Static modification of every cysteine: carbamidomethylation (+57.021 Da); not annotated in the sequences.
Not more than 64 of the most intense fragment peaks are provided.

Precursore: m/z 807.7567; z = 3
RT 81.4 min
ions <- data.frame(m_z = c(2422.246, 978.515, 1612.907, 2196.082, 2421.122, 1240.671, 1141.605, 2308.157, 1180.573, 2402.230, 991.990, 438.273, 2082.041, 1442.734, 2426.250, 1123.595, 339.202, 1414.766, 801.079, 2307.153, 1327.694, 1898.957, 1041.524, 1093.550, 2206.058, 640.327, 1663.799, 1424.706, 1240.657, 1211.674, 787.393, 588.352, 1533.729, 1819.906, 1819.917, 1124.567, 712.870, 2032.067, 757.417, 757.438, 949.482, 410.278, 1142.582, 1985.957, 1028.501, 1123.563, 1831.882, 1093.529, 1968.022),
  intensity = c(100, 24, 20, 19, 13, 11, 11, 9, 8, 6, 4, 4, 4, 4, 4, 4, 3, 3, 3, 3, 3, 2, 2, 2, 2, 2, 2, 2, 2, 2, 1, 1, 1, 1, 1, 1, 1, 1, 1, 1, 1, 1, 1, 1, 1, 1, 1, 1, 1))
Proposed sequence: IPGVSAPLNN(deam)GTGSHDLALNFGIR
Conf.: outside chance
Other contenders: IPGVSAPLNNGTGSHDLALNFGIR(cit) (outside chance)
The peaks do not settle the modification site.
Precursor neutral mass: 2420.248 Da
Ion assignments under the best match:
- y19, 1968.022
- y23, 2308.157

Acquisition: Proteins extracted in SDT buffer at 95°C, FASP digestion with trypsin, peptides extracted with formic acid/acetonitrile into PEG-preloaded vials; nanoLC (RSLC, 2-column, 108 min) DDA on timsTOF HT. Protease: trypsin. These spectra were measured on timsTOF HT.